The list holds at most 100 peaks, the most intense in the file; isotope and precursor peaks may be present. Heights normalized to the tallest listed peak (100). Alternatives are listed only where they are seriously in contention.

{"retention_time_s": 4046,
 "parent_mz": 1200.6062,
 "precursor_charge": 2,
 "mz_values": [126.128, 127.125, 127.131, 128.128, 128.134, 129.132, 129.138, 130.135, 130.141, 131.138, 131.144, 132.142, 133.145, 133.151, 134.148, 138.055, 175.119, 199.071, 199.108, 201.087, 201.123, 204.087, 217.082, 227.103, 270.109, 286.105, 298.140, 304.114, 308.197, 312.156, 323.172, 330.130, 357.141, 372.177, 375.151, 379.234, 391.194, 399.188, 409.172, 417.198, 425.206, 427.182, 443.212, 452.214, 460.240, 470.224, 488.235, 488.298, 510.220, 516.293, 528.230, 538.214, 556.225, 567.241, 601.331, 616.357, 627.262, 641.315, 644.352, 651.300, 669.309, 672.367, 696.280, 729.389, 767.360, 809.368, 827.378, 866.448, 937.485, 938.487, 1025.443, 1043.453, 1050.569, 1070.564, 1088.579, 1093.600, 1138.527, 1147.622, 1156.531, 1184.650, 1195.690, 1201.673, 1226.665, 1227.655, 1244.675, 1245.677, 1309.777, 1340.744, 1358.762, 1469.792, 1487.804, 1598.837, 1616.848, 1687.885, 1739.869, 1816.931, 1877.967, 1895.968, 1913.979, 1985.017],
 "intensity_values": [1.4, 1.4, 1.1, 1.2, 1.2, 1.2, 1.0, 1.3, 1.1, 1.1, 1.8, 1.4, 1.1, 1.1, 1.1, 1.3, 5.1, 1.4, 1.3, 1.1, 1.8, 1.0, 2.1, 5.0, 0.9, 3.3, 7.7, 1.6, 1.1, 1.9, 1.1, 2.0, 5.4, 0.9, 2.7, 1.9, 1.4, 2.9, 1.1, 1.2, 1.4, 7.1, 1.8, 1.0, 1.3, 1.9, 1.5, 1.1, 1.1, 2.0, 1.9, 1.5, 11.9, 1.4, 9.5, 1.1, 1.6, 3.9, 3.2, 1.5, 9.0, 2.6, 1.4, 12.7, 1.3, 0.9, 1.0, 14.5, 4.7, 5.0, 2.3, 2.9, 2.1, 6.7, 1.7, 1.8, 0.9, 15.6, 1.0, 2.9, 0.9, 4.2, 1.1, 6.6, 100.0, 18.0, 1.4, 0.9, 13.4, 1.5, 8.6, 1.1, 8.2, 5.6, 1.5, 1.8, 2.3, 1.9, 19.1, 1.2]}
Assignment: ISESAPEAEELPPIAHGAPITDR
Confidence: 0.99
PTMs: none; Precursor error: +0.4 ppm; Bonds covered: 14 of 22; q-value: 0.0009; Organism: Rattus norvegicus; Neutral mass: 2399.198 Da; Residues whose order the peaks leave open: I1-S2, E3-S4, P6-E10, P19-I20, T21-D22
Peak assignments: 1244.675 y12+, 1245.677 y12+ 13C, 1147.622 y11+, 866.448 y8+, 729.389 y7+, 556.225 int PEAEE, 601.331 y5+, 669.309 int PEAEEL, 298.140 int APE, 427.182 int PEAE, 1227.655 y12-NH3+, 175.119 y1+, 938.487 y9+ 13C, 227.103 int PE, 937.485 y9+, 286.105 int SES-H2O, 399.188 b4-H2O+, 1043.453 b10+, 375.151 int SESA, 672.367 y6+, 1025.443 b10-H2O+, 1050.569 y10+, 217.082 int SE, 330.130 int EAE, 516.293 int PPIAH, 379.234 int PPIA, 470.224 b5-H2O+, 312.156 b3-H2O+, 443.212 int AEEL, 131.144 tag reporter, 201.123 b2+, 304.114 int SES, 488.235 b5+, 391.194 y3+, 132.142 tag reporter, 199.071 int SE-H2O, 126.128 tag reporter, 127.125 tag reporter, 199.108 int PE-CO, 767.360 b8-H2O+, 460.240 a5+, 130.135 tag reporter, 129.132 tag reporter, 417.198 b4+, 128.134 tag reporter, 128.128 tag reporter, 131.138 tag reporter, 133.151 tag reporter, 127.131 tag reporter, 130.141 tag reporter, 134.148 tag reporter, 1226.665 y12-H2O+, 308.197 int LPP, 201.087 int EA, 133.145 tag reporter, 1156.531 b11+, 129.138 tag reporter, 1138.527 b11-H2O+, 372.177 int EEL, 1340.744 y13-NH3+

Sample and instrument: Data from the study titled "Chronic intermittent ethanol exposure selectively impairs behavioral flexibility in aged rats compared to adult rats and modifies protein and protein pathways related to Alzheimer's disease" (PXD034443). Organism: Rattus norvegicus. Recorded for this sample: material: hippocampus; time: young adult (8 weeks old at start); tmt mix: ethanol gavage and water gavage rats; fraction: 1. Digestion enzyme: trypsin. Spectra were acquired on Q Exactive HF.